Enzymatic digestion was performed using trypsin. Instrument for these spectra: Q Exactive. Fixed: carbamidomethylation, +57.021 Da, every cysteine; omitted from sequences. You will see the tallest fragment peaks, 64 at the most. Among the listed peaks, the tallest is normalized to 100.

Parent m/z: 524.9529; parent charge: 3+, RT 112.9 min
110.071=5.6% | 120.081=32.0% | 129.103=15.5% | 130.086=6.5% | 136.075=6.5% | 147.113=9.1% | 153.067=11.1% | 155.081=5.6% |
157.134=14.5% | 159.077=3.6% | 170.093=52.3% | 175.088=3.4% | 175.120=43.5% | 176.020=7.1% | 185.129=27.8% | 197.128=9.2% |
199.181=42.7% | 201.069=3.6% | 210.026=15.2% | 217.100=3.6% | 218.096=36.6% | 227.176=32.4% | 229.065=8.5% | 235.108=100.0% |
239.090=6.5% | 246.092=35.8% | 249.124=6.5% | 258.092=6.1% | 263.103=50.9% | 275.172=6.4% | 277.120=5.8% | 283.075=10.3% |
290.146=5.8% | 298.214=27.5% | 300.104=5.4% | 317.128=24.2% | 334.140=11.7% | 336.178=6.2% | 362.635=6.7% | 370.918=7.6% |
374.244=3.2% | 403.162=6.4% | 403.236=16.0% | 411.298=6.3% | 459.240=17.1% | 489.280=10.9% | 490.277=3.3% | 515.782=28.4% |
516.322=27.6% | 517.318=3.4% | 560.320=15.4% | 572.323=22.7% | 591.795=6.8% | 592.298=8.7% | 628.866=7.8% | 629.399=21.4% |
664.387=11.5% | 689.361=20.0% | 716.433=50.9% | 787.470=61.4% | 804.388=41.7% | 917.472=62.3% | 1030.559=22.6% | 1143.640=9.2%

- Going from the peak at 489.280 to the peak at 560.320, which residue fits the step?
  The gap comes to 71.040. The residue that fits is alanine (A), residue mass 71.037.

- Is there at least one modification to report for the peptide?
  No.

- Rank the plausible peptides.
  NMAILILDEAGKER
Certainty: confident

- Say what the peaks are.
  y8 (917.472); y1 (175.120); y7 (804.388); a2 (218.096); b2 (246.092); y9 2+ (515.782); internal AIL (298.214); b3 (317.128); y10 2+ (572.323); y9 (1030.559); y6 (689.361); y8 2+ (459.240); y5 (560.320); y12 2+ (664.387); y4 (489.280); y10 (1143.640); b2-NH3 (229.065); y11 2+ (628.866); internal AILI (411.298); y6-H2O 2+ (336.178); b3-NH3 (300.104)

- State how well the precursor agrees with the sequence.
  Referenced to the computed m/z of 524.9520, the error is +1.7 ppm.